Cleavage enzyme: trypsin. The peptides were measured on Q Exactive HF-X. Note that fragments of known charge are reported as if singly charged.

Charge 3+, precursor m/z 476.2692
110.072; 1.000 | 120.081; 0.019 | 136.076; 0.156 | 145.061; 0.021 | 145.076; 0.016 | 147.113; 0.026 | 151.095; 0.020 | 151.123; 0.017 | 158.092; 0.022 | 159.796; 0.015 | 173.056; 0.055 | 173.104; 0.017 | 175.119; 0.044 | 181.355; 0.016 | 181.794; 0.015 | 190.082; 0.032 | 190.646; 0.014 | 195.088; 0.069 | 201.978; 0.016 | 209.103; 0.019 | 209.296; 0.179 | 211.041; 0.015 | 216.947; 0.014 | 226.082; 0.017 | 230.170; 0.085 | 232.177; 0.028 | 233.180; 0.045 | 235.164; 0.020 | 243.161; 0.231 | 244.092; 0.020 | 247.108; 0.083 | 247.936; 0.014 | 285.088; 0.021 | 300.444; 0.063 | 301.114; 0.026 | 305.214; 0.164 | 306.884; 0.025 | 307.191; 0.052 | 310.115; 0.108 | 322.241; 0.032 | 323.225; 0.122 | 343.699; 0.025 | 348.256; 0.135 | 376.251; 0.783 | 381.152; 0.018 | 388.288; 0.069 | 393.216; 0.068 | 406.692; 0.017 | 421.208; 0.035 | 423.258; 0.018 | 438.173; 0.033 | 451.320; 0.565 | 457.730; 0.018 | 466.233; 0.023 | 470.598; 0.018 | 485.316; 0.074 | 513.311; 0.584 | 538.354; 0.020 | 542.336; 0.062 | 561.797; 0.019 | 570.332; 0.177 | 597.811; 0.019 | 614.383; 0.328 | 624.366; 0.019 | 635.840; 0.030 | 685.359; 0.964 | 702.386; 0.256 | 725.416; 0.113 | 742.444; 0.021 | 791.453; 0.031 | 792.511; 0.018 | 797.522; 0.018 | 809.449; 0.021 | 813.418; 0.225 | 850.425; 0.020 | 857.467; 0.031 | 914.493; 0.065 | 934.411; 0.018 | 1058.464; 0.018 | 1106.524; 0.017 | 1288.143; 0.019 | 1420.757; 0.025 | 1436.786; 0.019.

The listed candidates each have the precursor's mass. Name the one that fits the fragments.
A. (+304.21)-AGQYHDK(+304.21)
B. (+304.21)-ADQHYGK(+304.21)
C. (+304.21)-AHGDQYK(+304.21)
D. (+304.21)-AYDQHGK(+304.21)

Best fit: C
b and y ions matched in the spectrum: 2 for A, 2 for B, 10 for C and 2 for D.

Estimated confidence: high
Peak assignments: 110.072 H immonium | 685.359 b4 | 376.251 b1 | 513.311 b2 | 451.320 y1 | 614.383 y2 | 813.418 b5 | 570.332 b3 | 305.214 tag ion | 136.076 Y immonium | 348.256 a1 | 725.416 y3-NH3 | 310.115 HGD internal | 485.316 a2 | 195.088 HG internal | 914.493 y5 | 542.336 a3 | 173.056 GD internal | 438.173 HGDQ internal | 857.467 y4 | 301.114 GDQ internal | 742.444 y3 | 145.061 GD-CO internal | 244.092 DQ internal | 470.598 p-NH3³⁺